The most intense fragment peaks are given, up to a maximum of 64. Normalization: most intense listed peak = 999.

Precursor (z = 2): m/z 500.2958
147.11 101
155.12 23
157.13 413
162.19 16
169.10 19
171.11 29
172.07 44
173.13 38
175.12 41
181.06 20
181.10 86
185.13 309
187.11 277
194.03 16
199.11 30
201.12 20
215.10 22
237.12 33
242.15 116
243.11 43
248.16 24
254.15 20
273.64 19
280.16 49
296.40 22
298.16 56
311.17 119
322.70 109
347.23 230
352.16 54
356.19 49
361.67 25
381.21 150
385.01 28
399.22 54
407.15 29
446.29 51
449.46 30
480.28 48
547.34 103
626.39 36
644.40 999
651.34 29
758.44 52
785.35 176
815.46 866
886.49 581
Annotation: 147.11: y1+ | 347.23: y3+ | 446.29: y4+ | 547.34: y5+ | 644.40: y6+ | 322.70: y6++ | 758.44: y7+ | 815.46: y8+ | 886.49: y9+ | 185.13: b2+ | 242.15: b3+ | 356.19: b4+ | 399.22: y8-H2O++ | 157.13: a2+ | 171.11: PT-CO internal | 172.07: GN internal | 173.13: TV-CO internal | 181.10: PT-H2O internal | 199.11: PT internal | 201.12: TV internal | 243.11: AGN internal
Match: LAGNPTVTVK
Probability correct: 99%
Elemental formula: C44H78N12O14; Monoisotopic mass: 998.5760 Da; Mass error: +1.0 ppm; Explained intensity: 76%; Backbone bonds with an ion: 8 of 9; Stretches of unproven order: T8-V9

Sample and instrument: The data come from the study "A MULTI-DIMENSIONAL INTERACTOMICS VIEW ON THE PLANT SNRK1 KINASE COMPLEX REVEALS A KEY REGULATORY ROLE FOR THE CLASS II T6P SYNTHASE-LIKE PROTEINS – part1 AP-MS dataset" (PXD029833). Derived from Arabidopsis thaliana. The digestion used trypsin.